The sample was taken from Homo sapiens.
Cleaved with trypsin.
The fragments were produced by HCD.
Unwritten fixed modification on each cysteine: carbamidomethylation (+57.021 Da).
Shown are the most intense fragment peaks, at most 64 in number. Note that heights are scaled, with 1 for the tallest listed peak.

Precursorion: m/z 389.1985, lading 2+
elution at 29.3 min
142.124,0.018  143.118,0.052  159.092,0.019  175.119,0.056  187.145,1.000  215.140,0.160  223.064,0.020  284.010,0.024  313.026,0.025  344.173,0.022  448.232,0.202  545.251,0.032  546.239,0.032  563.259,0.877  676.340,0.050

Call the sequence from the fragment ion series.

Neutral mass 776.382 Da (precursor m/z 389.1985, 2+).

y ladder (C-terminus first), start = water + proton (19.018):
y1 175.119: +156.101 = R
y3 448.232: +273.113 = a gap that could be C(+57.02) + L/I, or S + W
y4 563.259: +115.027 = D
y5 676.340: +113.081 = L/I
From the last y ion to the intact peptide (MH+): 101.05 = T

Sequence with mass gaps: TLD[273.113]R. Any L could be I.

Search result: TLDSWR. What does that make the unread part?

The gap of 273.113 is SW, calculated 273.111.
Whole peptide: calculated 776.382 Da, measured 776.382.

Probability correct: 0.98
Peak identities: 175.119 -> y1; 448.232 -> y3; 563.259 -> y4; 676.340 -> y5; 215.140 -> b2; 344.173 -> y2-NH3; 545.251 -> y4-H2O; 187.145 -> a2; 159.092 -> immonium W